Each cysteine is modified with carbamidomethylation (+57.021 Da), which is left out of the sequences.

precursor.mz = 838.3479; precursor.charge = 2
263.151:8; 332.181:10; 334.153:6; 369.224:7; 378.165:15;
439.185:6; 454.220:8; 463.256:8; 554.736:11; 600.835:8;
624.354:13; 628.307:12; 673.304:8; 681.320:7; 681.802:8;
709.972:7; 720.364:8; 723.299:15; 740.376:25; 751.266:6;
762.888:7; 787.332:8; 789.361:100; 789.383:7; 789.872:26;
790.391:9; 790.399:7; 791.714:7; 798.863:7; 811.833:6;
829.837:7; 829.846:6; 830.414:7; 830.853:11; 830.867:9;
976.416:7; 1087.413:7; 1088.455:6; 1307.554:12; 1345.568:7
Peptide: TEFLHS(+79.97)QNSLS(+79.97)PR
Probability: 0.55
Alternative assignments: TEFLHSQNS(+79.97)LS(+79.97)PR - 0.20; TEFLHS(+79.97)QNS(+79.97)LSPR - 0.15
Protein match: Signal-induced proliferation-associated protein 1 (SIPA1, Q96FS4)
Taxon: Homo sapiens
Measured neutral mass: 1674.681 Da
Peak identities (best match):
mz,ion
723.299,y11++
378.165,b3+
628.307,b5+
789.361,prec-H3PO4++
829.837,prec-NH3++

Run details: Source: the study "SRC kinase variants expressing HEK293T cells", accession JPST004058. Sample from Homo sapiens. Protein cleavage by trypsin.